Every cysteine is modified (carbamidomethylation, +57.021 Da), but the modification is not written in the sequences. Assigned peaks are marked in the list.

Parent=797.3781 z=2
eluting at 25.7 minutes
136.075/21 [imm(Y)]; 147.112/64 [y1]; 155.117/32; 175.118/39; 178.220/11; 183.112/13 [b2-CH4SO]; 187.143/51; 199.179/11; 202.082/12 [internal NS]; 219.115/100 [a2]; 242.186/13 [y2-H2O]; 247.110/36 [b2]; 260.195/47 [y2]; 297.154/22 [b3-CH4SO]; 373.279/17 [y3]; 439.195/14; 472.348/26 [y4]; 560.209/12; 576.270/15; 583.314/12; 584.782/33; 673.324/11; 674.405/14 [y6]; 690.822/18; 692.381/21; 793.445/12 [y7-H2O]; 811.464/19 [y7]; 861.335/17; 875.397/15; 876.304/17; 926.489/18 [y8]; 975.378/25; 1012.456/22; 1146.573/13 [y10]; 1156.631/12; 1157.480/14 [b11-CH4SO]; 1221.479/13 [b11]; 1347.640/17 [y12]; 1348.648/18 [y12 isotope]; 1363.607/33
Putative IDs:
1. M[+15.9949]VNSGYDHSDVILK - 99%
Mods: oxidation on M1 | Theoretical neutral mass: 1592.7505 Da | Mass error: -5.5 ppm | Bond coverage: 9 of 13

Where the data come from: The sample under study is from Flavobacterium johnsoniae UW101. The sample: strain: UW101; material: soluble fraction; extract: SDS-PAGE gel bands, trypsin digest. Protease for the digest: trypsin. Data were collected on Orbitrap Fusion Lumos.